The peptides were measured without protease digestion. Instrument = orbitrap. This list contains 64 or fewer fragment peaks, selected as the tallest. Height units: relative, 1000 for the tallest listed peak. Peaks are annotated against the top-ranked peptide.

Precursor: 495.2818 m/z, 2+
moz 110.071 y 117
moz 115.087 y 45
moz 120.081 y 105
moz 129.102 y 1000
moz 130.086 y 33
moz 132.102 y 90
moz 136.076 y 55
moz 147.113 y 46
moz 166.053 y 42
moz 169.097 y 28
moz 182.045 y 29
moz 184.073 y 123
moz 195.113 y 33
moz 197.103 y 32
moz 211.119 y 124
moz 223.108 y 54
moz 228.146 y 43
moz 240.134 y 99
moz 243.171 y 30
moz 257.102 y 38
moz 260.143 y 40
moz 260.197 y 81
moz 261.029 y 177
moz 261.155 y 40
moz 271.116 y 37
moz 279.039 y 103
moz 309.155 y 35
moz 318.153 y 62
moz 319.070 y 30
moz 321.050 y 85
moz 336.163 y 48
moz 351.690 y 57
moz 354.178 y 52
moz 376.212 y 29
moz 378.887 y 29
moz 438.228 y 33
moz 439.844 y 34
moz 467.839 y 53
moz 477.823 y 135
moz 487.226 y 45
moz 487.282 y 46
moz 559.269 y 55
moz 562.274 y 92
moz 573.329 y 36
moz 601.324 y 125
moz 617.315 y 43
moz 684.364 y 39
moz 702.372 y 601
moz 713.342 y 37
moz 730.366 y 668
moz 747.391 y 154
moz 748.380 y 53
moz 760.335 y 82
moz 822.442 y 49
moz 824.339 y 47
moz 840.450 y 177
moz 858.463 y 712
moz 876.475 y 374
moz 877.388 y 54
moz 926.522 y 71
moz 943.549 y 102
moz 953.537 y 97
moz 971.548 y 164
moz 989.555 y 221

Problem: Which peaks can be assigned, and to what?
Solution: 132.102 [y1 +I], 260.197 [y2 +K], 228.146 [b2 +AR], 487.282 [b4 +MK], 601.324 [b6 +GG], 730.366 [b7 +E], 858.463 [b8 +K], 243.171 [y2-17], 211.119 [b2-17], 713.342 [b7-17], 840.450 [b8-18], 573.329 [a6], 702.372 [a7], 989.555 [p]

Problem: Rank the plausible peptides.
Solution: ARMKGGEKI (confident, 99%)

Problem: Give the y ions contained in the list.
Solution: y1 and y2.

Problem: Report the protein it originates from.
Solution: Lysophosphatidylcholine acyltransferase 1 (LPCAT1, Q8NF37), residues 359 to 367.